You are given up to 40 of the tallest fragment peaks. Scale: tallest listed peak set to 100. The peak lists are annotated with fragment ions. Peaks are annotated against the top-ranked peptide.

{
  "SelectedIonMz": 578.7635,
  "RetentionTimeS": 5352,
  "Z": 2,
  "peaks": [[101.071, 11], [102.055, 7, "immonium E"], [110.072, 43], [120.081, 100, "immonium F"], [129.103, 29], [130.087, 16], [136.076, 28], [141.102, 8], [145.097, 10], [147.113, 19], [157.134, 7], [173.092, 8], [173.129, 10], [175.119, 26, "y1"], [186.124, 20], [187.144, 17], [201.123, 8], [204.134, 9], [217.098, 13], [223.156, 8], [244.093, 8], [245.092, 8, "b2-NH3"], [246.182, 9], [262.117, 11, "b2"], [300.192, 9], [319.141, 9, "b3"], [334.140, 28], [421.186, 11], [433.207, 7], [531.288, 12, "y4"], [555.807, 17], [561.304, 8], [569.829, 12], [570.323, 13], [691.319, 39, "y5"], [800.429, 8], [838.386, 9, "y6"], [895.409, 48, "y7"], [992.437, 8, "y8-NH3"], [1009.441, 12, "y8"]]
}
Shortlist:
1. FNGFC(+57.02)NLER (0.99)
Modified residues: carbamidomethylation on C5
Calculated monoisotopic mass: 1155.5131 Da
Bond coverage: 6 of 8
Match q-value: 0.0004
Observed mass: 1155.512 Da
Residues whose order the peaks leave open: N6-E8

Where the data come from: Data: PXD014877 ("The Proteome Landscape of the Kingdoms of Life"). Sample conditions: organism: Gallus gallus; fraction: high-pH fraction 7. Digested with trypsin. Spectra from Q Exactive, fragmentation method HCD.